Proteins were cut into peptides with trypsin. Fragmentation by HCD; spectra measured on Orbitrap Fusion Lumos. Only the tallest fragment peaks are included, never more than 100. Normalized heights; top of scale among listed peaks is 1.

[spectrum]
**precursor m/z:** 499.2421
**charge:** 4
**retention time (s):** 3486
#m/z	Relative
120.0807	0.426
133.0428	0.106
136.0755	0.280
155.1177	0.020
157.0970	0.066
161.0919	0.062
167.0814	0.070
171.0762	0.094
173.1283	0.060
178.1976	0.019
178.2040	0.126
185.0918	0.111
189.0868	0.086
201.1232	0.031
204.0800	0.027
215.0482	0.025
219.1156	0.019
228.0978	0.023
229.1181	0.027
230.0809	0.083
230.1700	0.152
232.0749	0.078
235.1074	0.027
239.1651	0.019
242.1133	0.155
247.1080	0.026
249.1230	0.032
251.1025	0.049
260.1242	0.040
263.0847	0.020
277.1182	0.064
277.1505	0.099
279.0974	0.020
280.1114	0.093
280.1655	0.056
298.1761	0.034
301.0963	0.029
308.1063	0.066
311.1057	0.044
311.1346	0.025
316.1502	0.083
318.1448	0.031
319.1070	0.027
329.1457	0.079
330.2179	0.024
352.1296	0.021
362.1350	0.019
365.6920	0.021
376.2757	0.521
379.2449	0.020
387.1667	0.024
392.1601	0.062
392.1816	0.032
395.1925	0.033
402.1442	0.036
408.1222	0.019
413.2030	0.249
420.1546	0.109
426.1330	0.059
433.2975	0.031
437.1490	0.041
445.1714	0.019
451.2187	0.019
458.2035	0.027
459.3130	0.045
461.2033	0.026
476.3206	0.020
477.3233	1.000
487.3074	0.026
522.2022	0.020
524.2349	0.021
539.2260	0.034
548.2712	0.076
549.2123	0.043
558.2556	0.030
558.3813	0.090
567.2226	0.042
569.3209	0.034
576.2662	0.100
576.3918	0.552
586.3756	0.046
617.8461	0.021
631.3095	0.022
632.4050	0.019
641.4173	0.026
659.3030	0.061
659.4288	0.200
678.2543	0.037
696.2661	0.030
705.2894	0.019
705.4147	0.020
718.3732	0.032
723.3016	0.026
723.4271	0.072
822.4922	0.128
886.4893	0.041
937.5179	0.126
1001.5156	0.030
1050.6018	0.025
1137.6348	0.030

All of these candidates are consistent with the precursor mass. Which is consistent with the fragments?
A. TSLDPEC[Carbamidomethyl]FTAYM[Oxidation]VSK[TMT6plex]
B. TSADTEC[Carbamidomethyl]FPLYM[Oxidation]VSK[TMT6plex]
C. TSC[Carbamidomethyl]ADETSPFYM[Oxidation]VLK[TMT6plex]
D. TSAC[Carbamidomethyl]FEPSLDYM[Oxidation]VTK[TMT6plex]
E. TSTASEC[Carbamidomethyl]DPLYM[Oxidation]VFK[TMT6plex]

TSAC[Carbamidomethyl]FEPSLDYM[Oxidation]VTK[TMT6plex] (D).

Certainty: high
Fragment matches: F immonium at 120.0807; C(cam) immonium at 133.0428; Y immonium at 136.0755; internal PS-CO at 157.0970; a2 at 161.0919; internal PS-H2O at 167.0814; b2-H2O at 171.0762; internal SL-CO at 173.1283; internal PS at 185.0918; b2 at 189.0868; internal SL at 201.1232; internal AC[Carbamidomethyl]-CO at 204.0800; internal LD at 229.1181; tag ion at 230.1700; internal AC[Carbamidomethyl] at 232.0749; y2++ at 239.1651; b3-H2O at 242.1133; internal FE-CO at 249.1230; internal DY-CO at 251.1025; b3 at 260.1242; internal FE at 277.1182; internal DY at 279.0974; internal C[Carbamidomethyl]F-CO at 280.1114; internal PSL-H2O at 280.1655; internal PSL at 298.1761; internal SAC[Carbamidomethyl]-H2O at 301.0963; internal C[Carbamidomethyl]F at 308.1063; internal YM[Oxidation] at 311.1057; internal SLD at 316.1502; internal SAC[Carbamidomethyl] at 319.1070; y1 at 376.2757; a4 at 392.1601; internal LDY at 392.1816; b4-H2O at 402.1442; internal PSLD at 413.2030; b4 at 420.1546; internal DYM[Oxidation] at 426.1330; internal C[Carbamidomethyl]FE at 437.1490; y2-H2O at 459.3130; internal FEPS at 461.2033; y2 at 477.3233; a5 at 539.2260; b5-H2O at 549.2123; y3-H2O at 558.3813; b5 at 567.2226; internal PSLDY at 576.2662; y3 at 576.3918; y4-CH4SO at 659.4288; b6-H2O at 678.2543; b6 at 696.2661; y4-H2O at 705.4147; internal PSLDYM[Oxidation] at 723.3016; y4 at 723.4271; y5-CH4SO at 822.4922; y5 at 886.4893; y6-CH4SO at 937.5179; y6 at 1001.5156; y7-CH4SO at 1050.6018; y8-CH4SO at 1137.6348